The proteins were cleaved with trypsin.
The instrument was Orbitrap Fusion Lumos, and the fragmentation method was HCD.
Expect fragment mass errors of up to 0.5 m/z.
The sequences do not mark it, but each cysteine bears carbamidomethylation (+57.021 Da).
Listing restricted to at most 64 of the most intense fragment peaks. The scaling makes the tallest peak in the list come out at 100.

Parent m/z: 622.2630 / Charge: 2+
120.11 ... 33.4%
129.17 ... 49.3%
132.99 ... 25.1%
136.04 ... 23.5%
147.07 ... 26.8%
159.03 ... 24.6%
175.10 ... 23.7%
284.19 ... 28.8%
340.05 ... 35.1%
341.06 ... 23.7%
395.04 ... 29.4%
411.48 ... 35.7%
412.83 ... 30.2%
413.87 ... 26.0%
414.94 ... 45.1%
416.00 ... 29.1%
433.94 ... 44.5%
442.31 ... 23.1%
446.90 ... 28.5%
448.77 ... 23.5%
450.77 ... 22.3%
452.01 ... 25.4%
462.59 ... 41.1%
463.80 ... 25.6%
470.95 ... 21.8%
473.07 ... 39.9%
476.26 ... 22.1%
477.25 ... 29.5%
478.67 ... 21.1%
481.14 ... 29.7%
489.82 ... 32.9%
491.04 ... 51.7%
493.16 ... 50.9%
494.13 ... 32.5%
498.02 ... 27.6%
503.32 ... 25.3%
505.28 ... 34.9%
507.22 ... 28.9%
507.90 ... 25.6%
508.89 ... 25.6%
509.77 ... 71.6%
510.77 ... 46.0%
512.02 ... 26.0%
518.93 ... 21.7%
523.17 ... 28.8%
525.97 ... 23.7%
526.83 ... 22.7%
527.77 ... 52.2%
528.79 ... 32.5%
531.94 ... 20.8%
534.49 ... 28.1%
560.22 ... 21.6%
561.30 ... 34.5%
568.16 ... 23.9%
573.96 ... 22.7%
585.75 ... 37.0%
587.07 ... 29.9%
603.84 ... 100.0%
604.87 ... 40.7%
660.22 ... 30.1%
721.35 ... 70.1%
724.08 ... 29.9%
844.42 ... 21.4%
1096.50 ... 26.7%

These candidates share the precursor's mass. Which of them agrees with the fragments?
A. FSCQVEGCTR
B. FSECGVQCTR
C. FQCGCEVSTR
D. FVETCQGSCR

A
Looking at matched b and y ions, we get 7 for A, 3 for B, 4 for C and 3 for D.

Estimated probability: 99%
Ions assigned:
721.35 y6+
493.16 y4+
505.28 y8++ or b4-H2O+
395.04 b3+
523.17 b4+
1096.50 y9+
175.10 y1+
476.26 y4-NH3+